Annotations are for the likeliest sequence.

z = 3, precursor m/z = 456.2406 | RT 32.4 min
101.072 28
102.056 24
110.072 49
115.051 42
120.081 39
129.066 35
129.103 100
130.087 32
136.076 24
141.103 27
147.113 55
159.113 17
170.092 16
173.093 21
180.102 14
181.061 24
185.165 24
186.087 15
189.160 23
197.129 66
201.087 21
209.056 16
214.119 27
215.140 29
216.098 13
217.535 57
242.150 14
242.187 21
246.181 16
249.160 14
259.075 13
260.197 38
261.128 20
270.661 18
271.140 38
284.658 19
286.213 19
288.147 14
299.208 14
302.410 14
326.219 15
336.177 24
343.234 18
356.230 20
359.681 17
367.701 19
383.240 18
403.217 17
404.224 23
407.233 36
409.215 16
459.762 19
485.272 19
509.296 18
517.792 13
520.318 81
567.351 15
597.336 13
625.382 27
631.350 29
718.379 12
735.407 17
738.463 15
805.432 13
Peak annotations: 147.113 y1; 260.197 y2; 407.233 y3; 520.318 y4; 735.407 y6; 356.230 b2; 485.272 b3; 129.103 y1-H2O; 130.087 y1-NH3; 242.187 y2-H2O; 343.234 y3-CH4SO; 631.350 y5-NH3; 718.379 y6-NH3; 101.072 imm Q; 102.056 imm E
Call: LK(gg)EM(ox)SQLM(ox)LK
Probability: 99%
Mods: a diglycine remnant of ubiquitin on K2, oxidation on M4 and oxidation on M8
Theoretical neutral mass: 1365.6996 Da
Mass error: +0.3 ppm
Bonds covered: 7 of 9
From protein: SWI/SNF-related matrix-associated actin-dependent regulator of chromatin subfamily A containing DEAD/H box 1 (SMARCAD1, Q9H4L7)
Measured neutral mass: 1365.700 Da
Residues whose order the peaks leave open: L1-K2, S5-Q6

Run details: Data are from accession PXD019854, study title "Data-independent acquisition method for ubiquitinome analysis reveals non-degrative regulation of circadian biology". Material from Homo sapiens was analysed. Experimental condition: strain: U2OS; material: cells; treatment: MG132 (proteasome inhibitor); dose: 10 µM; time: 4 h; medium: DMEM with 10% fetal bovine serum; extract: diGly (K-ε-GG) antibody enrichment; fraction: pool P2. The digestion used trypsin. Instrument: Q Exactive (fragmentation by HCD).